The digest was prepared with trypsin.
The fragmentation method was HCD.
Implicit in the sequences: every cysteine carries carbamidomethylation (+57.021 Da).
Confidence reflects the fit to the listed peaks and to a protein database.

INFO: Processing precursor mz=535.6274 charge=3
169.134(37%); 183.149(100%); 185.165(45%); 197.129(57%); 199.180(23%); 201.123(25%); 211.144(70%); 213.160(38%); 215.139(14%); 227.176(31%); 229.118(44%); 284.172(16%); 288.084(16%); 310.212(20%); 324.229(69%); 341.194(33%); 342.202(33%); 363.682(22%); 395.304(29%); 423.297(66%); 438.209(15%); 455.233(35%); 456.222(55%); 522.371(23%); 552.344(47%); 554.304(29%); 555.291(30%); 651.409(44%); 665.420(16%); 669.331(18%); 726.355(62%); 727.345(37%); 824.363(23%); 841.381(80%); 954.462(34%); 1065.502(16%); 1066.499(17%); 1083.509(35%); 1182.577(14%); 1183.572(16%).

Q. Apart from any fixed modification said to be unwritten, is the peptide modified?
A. Modifications to report: none.

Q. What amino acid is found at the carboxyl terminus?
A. Lysine, K.

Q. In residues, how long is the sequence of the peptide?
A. Number of residues: 15.

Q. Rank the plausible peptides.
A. VPILVELDGDVNGHK [high]

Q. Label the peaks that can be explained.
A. 169.134 (a(2)+), 183.149 (internal-PI-CO), 185.165 (internal-LV-CO), 197.129 (b(2)+), 199.180 (internal-IL-CO), 201.123 (internal-VE-CO), 211.144 (internal-PI), 213.160 (internal-LV), 227.176 (internal-IL), 229.118 (internal-VE), 284.172 (y(2)+), 288.084 (internal-DGD), 310.212 (b(3)+), 324.229 (internal-PIL), 341.194 (y(3)+), 342.202 (internal-LVE), 363.682 (y(7)++), 395.304 (a(4)+), 423.297 (b(4)+), 438.209 (y(4)-NH3+), 455.233 (y(4)+), 522.371 (b(5)+), 552.344 (internal-PILVE), 554.304 (y(5)+), 651.409 (b(6)+), 665.420 (internal-PILVEL), 669.331 (y(6)+), 726.355 (y(7)+), 841.381 (y(8)+), 954.462 (y(9)+), 1065.502 (y(10)-H2O+), 1066.499 (y(10)-H2O+ M+1), 1083.509 (y(10)+), 1182.577 (y(11)+), 1183.572 (y(11)+ M+1)

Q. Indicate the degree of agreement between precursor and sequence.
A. The expected m/z is 535.6263, making the error +2.1 ppm.

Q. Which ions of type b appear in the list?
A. b2, b3, b4, b5 and b6.

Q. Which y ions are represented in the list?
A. y2, y3, y4, y5, y6, y7, y8, y9, y10 and y11.

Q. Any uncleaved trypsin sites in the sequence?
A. No, none.